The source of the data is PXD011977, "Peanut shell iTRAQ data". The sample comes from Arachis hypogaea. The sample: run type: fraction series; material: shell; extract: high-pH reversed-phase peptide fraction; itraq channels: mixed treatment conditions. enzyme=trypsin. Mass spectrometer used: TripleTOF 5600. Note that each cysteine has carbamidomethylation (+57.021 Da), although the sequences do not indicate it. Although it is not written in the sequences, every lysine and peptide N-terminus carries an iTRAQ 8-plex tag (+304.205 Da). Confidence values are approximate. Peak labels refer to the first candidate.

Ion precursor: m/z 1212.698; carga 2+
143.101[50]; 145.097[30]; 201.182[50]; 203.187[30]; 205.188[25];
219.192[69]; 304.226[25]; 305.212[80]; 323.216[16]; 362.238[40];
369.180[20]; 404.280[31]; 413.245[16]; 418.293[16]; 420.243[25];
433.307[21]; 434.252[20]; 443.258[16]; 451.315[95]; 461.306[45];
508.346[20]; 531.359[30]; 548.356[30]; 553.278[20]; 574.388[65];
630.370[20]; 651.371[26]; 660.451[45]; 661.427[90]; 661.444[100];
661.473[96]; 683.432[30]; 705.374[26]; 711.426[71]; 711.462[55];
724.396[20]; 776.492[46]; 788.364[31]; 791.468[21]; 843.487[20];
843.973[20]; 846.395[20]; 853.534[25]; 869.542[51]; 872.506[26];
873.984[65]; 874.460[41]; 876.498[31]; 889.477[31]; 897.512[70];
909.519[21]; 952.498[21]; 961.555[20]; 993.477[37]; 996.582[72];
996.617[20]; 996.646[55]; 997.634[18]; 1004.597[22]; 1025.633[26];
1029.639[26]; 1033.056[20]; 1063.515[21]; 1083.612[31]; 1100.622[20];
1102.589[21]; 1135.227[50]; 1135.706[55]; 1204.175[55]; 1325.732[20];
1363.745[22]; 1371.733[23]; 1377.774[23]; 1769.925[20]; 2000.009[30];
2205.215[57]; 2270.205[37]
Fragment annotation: tag ion = 305.21, b1 = 362.24, a2 = 433.31, y1 = 451.32, b2 = 461.31, b3 = 574.39, y3 = 661.44, y4 = 776.49, b5 = 897.51, b6 = 996.58, y7 = 1029.64, b7 = 1083.61, p-17^2 = 1204.18, b10-18 = 1377.77
Top hit: GVLHWVSQPSPGVDPLK 99%
Elemental formula: C98[13C]14H178N28[15N]2O29
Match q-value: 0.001
Observed mass: 2423.381 Da